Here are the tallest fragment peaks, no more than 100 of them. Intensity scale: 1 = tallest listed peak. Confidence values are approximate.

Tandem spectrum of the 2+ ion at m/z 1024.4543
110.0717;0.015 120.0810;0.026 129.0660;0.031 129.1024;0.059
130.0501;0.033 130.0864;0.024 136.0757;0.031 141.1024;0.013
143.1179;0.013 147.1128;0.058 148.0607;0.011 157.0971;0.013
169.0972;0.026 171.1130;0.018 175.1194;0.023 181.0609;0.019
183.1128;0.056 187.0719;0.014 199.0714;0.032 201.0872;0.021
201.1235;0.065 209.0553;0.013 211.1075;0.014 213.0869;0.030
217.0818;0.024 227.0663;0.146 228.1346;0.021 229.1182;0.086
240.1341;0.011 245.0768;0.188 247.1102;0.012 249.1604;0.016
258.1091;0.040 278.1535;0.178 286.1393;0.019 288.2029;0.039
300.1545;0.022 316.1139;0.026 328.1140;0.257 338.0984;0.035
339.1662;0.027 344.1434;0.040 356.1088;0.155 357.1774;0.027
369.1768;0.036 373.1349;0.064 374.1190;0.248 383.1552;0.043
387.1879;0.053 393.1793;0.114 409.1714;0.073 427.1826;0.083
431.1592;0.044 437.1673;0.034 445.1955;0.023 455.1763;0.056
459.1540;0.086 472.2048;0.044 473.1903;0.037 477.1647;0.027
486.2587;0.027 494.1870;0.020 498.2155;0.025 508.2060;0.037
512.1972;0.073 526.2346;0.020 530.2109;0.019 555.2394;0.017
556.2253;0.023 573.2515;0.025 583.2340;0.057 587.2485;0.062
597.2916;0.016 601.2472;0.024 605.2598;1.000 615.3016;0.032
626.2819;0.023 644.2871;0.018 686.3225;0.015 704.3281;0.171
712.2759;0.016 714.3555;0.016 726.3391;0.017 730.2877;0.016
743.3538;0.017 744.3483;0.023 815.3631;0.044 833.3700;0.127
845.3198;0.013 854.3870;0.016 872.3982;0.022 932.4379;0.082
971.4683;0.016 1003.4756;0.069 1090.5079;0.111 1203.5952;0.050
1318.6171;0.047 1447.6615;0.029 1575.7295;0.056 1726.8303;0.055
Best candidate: EDEVGAEDLSAVEVPDDMK
Probability: 99%
PTMs: none
Theoretical neutral mass: 2046.8939 Da
Matched intensity: 80%
Cleavages seen: 17 of 18
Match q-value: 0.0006
From protein: Protein HGH1 homolog (LOC118280976, A0A9R0DJQ3)
Residues: 328-346
Observed mass: 2046.894 Da
Residues whose order the peaks leave open: E1-D2
Peak labels: y1+ at 147.1128, y2+ at 278.1535, y3+ at 393.1793, y4+ at 508.2060, y5+ at 605.2598, y6+ at 704.3281, y7+ at 833.3700, y8+ at 932.4379, y9+ at 1003.4756, y10+ at 1090.5079, y11+ at 1203.5952, y12+ at 1318.6171, y13+ at 1447.6615, y15+ at 1575.7295, b2+ at 245.0768, b3+ at 374.1190, b4+ at 473.1903, b5+ at 530.2109, b6+ at 601.2472, b7+ at 730.2877, b8+ at 845.3198, y1-H2O+ at 129.1024, y1-NH3+ at 130.0864, y5-H2O+ at 587.2485, y6-H2O+ at 686.3225, y7-H2O+ at 815.3631, b2-H2O+ at 227.0663, b3-H2O+ at 356.1088, b4-H2O+ at 455.1763, b5-H2O+ at 512.1972, b6-H2O+ at 583.2340, b7-H2O+ at 712.2759, a2+ at 217.0818, a4+ at 445.1955, a6+ at 573.2515, internal GA at 129.0660, internal AV-CO at 143.1179, internal VG at 157.0971, internal AV at 171.1130, internal LS-H2O at 183.1128, internal AE at 201.0872, internal LS at 201.1235, internal EV-H2O at 211.1075, internal PD at 213.0869, internal VGA at 228.1346, internal EV at 229.1182, internal GAE at 258.1091, internal EVG at 286.1393, internal AVE at 300.1545, internal AED at 316.1139, internal PDD at 328.1140, internal DEV at 344.1434, internal EVGA at 357.1774, internal GAED at 373.1349, internal DLSA at 387.1879, internal VPDD at 427.1826, internal PDDM at 459.1540

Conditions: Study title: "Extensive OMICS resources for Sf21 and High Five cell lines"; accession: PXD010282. Organisms in this study: Spodoptera frugiperda and Trichoplusia ni. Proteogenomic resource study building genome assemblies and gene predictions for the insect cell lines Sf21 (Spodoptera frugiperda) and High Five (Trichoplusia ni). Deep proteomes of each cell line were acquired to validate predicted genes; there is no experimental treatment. The sample: strain: Sf21; material: cells; extract: tryptic peptides, high pH reversed-phase prefractionated; method: MaxQuant Andromeda peak list, HCD FTMS. Protease used: trypsin. These are deconvoluted peaks, so an ion of higher charge, the precursor included, can appear at its 1+ m/z.